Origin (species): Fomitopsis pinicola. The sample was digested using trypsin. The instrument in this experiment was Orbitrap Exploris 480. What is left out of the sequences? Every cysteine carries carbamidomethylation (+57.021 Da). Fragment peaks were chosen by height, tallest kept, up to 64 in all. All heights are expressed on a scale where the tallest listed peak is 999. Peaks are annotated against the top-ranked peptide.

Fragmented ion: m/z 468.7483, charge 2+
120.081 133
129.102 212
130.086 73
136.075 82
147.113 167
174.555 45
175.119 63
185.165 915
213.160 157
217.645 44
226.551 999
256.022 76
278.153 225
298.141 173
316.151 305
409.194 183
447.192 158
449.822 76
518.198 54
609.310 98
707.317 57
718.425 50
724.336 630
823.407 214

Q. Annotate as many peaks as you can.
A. 129.102 (y1-H2O) | 130.086 (y1-NH3) | 147.113 (y1) | 185.165 (a2) | 213.160 (b2) | 278.153 (y2) | 298.141 (internal-DSL-H2O) | 316.151 (internal-DSL) | 409.194 (y3) | 447.192 (internal-DSLM) | 609.310 (y5) | 707.317 (y6-NH3) | 724.336 (y6) | 823.407 (y7)

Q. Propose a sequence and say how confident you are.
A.
1. LVDSLMMK [99%]

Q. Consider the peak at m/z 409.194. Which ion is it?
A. The ion observed at m/z 409.194 is y3. It represents the last 3 residues (MMK), charge 1+.

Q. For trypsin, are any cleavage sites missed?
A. There are none.